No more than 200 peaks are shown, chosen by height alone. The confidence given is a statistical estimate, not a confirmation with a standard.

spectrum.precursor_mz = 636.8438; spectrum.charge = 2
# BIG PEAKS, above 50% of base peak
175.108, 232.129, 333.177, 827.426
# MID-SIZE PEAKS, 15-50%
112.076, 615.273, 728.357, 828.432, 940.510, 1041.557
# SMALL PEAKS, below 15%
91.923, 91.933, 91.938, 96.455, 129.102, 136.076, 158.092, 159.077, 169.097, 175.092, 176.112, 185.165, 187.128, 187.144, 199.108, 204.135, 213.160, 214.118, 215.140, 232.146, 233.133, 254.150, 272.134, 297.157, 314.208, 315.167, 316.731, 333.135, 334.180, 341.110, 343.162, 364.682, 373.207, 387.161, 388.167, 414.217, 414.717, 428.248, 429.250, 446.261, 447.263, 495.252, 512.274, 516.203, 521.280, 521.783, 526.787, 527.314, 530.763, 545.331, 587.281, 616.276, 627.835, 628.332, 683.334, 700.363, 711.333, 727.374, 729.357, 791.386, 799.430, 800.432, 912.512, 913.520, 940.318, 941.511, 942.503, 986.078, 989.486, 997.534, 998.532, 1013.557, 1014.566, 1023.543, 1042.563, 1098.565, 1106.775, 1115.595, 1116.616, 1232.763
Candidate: unknown
Observed mass: 1271.673 Da

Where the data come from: The proteins had been digested by trypsin. Note that the data were acquired on Q Exactive with HCD fragmentation.